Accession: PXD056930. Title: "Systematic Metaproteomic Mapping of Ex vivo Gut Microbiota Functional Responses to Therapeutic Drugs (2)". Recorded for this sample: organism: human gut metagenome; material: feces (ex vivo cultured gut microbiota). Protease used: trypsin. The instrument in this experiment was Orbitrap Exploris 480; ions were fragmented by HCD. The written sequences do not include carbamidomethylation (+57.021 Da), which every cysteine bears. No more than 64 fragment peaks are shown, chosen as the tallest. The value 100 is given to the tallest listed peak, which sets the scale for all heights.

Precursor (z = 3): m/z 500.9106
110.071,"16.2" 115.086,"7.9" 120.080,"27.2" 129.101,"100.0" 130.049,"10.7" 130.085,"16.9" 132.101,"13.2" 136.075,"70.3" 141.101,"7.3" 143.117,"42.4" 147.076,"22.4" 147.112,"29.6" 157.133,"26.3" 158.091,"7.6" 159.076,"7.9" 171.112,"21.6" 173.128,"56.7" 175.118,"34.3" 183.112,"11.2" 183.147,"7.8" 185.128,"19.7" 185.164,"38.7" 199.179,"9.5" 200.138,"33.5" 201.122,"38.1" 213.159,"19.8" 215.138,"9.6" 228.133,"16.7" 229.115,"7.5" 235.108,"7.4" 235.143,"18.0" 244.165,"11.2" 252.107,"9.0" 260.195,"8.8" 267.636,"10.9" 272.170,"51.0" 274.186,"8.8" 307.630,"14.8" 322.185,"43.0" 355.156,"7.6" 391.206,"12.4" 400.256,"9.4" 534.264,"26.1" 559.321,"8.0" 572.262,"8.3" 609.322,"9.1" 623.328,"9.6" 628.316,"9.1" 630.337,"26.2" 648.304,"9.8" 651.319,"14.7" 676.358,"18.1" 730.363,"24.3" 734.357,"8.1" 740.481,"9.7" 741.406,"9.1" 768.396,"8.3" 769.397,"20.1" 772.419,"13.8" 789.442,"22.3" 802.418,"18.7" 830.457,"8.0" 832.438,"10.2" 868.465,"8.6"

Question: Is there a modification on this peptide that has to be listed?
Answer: No modifications to list.

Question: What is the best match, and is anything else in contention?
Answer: YRAPYTTNPDFR
ID confidence: 0.99

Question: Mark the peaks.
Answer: Y immonium = 136.075; y2 = 322.185; y1 = 175.118; F immonium = 120.080; y4 = 534.264; b5 = 651.319; b3 = 391.206; y4^2+ = 267.636; y5 = 648.304; a5 = 623.328; b6-H2O = 734.357; y1-NH3 = 158.091

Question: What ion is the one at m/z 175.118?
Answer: m/z 175.118 is assigned as y1, that is, the last residue (R), charge 1+.

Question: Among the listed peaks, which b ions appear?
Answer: b3 and b5.

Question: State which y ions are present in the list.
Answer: y1, y2, y4 and y5.

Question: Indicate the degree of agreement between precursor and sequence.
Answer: The expected m/z is 500.9125, making the error -3.8 ppm.